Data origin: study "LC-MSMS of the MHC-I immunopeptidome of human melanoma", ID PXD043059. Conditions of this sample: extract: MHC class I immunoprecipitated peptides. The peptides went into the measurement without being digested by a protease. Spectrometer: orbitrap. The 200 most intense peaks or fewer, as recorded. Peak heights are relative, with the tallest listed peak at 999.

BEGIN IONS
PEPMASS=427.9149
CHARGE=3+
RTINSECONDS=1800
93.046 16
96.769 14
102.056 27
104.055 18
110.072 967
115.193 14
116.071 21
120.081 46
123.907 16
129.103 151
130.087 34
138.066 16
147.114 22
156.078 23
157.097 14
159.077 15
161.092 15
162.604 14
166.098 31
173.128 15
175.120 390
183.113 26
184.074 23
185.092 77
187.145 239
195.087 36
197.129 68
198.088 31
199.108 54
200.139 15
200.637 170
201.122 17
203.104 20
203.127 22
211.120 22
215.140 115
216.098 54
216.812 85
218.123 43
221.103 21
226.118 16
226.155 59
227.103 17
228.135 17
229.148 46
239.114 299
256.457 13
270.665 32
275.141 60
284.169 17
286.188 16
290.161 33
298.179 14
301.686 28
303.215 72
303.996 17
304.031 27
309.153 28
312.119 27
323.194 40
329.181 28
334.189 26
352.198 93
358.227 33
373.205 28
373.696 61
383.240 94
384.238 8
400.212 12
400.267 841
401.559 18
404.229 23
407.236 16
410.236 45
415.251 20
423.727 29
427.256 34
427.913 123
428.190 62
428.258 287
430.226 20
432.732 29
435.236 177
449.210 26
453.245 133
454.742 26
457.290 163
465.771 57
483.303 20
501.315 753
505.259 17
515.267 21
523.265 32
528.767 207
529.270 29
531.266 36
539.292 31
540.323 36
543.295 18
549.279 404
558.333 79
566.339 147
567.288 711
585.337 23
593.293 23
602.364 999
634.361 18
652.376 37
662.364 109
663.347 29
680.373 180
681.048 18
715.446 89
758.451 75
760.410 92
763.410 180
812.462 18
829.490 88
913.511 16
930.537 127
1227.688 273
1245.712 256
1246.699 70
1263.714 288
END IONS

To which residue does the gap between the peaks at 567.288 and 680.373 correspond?
It works out to 113.085, which fits leucine or isoleucine (L/I) (residue mass 113.084).

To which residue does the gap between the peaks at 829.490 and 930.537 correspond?
Spacing 101.047 -> threonine (T), residue mass 101.048.

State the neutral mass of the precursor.
Applying (m/z − 1.00728) × 3 yields 1280.723 Da.

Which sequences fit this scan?
HTITNLTTPKR
Estimated confidence: 0.99

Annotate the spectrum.
y5 602.364
immonium H 110.072
y3 400.267
y4 501.315
b5 567.288
b5-18 549.279
y1 175.120
b2 239.114
int(TI-28) 187.145
b7-18 763.410
b6 680.373
b4-18 435.236
y3^2+ 200.637
b4 453.245
y8 930.537
precursor^3+ 427.913
int(TI) 215.140
b6-18 662.364
y3-17 383.240
b3 352.198
y6 715.446
y7 829.490
int(TT-18) 185.092
y2 303.215
int(TI-18) 197.129
b5-18^2+ 275.141
int(PK) 226.155
y8^2+ 465.771
int(TN) 216.098
int(TP) 199.108
b4-18^2+ 218.123
a6 652.376
y6^2+ 358.227
int(TN-18) 198.088
a5 539.292
b8-18^2+ 432.732
b6-17 663.347
int(ITN) 329.181
y5^2+ 301.686
b3-18 334.189
y5-17 585.337
a2 211.120
b2-18 221.103
y7^2+ 415.251
y4-18 483.303
int(TT) 203.104
y7-17 812.462
int(NL) 228.135
y8-17 913.511
y2-17 286.188
int(NL-28) 200.139

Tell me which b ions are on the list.
b2, b3, b4, b5 and b6.